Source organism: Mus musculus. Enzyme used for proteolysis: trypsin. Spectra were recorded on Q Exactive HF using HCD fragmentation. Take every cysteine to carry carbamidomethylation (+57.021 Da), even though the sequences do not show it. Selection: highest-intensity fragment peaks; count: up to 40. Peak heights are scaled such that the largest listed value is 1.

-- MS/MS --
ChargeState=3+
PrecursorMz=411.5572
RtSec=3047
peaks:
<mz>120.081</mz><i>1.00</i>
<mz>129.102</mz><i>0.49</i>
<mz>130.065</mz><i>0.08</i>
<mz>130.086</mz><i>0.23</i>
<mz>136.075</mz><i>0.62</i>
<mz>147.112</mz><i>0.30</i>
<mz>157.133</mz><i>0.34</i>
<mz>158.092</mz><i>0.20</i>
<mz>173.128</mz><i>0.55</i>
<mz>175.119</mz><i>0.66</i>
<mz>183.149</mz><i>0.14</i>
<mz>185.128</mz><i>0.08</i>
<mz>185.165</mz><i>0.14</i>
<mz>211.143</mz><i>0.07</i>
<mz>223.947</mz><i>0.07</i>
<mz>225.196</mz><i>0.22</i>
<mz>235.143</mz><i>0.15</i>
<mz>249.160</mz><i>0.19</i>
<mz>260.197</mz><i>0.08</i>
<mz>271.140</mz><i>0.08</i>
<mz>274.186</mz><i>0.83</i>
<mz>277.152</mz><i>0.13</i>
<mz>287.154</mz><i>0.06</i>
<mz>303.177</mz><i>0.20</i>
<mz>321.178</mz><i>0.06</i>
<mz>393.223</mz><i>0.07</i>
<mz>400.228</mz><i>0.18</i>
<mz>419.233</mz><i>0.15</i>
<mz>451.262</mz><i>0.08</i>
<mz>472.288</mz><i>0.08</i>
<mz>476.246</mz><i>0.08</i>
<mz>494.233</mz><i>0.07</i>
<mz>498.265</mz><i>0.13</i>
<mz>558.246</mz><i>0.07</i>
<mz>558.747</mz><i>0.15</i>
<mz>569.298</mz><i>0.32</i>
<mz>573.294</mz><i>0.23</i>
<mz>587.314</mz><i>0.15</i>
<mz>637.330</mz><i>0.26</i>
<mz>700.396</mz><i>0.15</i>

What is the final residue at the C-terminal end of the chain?
Arginine, symbol R.

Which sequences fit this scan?
IYVGNLPSDVR [99%]

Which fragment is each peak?
y2 = 274.19 | y1 = 175.12 | imm. Y = 136.08 | y5 = 573.29 | y1-NH3 = 158.09 | a2 = 249.16 | b2 = 277.15 | y4 = 476.25 | VGN internal = 271.14 | y5(2+) = 287.15

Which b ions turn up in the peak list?
b2.

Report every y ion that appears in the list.
y1, y2, y4 and y5.

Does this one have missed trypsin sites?
None were missed.